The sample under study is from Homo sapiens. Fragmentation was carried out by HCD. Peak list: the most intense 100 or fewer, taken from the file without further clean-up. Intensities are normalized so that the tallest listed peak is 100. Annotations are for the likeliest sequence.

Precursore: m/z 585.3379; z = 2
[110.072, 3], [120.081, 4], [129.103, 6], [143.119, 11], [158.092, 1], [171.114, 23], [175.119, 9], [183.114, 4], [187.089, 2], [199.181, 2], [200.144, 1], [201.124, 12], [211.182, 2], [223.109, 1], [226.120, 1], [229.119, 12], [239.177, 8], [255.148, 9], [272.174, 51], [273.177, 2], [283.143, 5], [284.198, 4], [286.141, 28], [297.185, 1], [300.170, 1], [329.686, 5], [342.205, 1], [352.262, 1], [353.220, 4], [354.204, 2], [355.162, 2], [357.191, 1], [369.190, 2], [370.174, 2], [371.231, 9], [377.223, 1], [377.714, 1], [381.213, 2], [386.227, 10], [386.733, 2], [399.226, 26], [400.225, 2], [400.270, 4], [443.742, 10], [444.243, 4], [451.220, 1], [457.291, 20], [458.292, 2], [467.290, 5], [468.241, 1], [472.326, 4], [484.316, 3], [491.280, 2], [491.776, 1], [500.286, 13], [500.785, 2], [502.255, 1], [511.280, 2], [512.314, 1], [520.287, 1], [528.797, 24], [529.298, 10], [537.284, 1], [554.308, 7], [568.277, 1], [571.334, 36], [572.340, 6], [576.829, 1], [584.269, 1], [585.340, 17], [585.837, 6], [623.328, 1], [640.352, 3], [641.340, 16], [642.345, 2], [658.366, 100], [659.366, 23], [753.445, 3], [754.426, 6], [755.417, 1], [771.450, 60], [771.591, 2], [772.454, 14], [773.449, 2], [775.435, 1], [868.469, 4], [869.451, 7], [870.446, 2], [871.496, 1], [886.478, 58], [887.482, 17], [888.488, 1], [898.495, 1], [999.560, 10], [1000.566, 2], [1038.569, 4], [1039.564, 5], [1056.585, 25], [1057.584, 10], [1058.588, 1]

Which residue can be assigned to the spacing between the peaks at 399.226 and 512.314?
The two peaks differ by 113.088; this matches leucine or isoleucine (L/I), residue mass 113.084.

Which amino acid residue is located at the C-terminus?
Residue: arginine (R).

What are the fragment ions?
175.119 -> y1 | 272.174 -> y2 | 400.270 -> y3 | 457.291 -> y4 | 571.334 -> y5 | 658.366 -> y6 | 329.686 -> y6^2 | 771.450 -> y7 | 386.227 -> y7^2 | 886.478 -> y8 | 443.742 -> y8^2 | 999.560 -> y9 | 500.286 -> y9^2 | 1056.585 -> y10 | 528.797 -> y10^2 | 171.114 -> b2 | 284.198 -> b3 | 399.226 -> b4 | 512.314 -> b5 | 158.092 -> y1-NH3 | 255.148 -> y2-NH3 | 554.308 -> y5-NH3 | 640.352 -> y6-H2O | 641.340 -> y6-NH3 | 753.445 -> y7-H2O | 754.426 -> y7-NH3 | 377.223 -> y7-H2O^2 | 377.714 -> y7-NH3^2 | 868.469 -> y8-H2O | 869.451 -> y8-NH3 | 491.280 -> y9-H2O^2 | 1038.569 -> y10-H2O | 1039.564 -> y10-NH3 | 520.287 -> y10-NH3^2 | 381.213 -> b4-H2O | 143.119 -> a2 | 371.231 -> a4 | 484.316 -> a5 | 576.829 -> prec-NH3^2 | 585.340 -> prec^2 | 183.114 -> int. LS-H2O | 201.124 -> int. LS | 229.119 -> int. LD | 286.141 -> int. GLD | 300.170 -> int. NGK | 342.205 -> int. LDL | 273.177 -> y2 13C | 386.733 -> y7^2 13C | 444.243 -> y8^2 13C | 458.292 -> y4 13C | 500.785 -> y9^2 13C | 529.298 -> y10^2 13C | 572.340 -> y5 13C | 585.837 -> prec^2 13C | 642.345 -> y6-NH3 13C | 659.366 -> y6 13C | 772.454 -> y7 13C | 887.482 -> y8 13C | 888.488 -> y8 13C2 | 1000.566 -> y9 13C | 1057.584 -> y10 13C | 1058.588 -> y10 13C2

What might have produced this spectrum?
IGLDLSNGKPR
Reliability: very strong

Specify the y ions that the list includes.
y1, y2, y3, y4, y5, y6, y7, y8, y9 and y10.

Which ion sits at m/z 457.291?
m/z 457.291 is due to y4, that is, the last 4 residues (GKPR), charge 1+.